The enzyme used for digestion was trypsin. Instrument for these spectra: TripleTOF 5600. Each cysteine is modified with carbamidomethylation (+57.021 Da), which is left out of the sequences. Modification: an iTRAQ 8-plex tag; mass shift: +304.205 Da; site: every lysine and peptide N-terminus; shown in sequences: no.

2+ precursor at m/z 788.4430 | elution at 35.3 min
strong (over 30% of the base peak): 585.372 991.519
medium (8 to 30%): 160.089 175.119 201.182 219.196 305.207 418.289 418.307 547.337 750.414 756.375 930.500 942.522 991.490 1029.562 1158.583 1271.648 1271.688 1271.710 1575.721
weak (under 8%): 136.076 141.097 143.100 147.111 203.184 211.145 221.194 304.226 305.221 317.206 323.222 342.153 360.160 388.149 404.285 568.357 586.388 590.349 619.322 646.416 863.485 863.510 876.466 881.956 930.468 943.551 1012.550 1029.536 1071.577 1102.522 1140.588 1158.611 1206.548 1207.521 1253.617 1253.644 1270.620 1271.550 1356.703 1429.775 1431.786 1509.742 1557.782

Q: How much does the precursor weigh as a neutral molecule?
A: 1574.871 Da = 2 × (m/z − 1.00728).

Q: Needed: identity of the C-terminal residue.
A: That is arginine (R).

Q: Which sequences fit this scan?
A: LEVTEDPLLSR [firm, 99%]

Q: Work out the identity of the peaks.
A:
y1: 175.119
b1: 418.289
b2: 547.337
y5: 585.372
b3: 646.416
y8: 930.500
b6: 991.519
y9-NH3: 1012.550
y9: 1029.562
y10-H2O: 1140.588
y10: 1158.611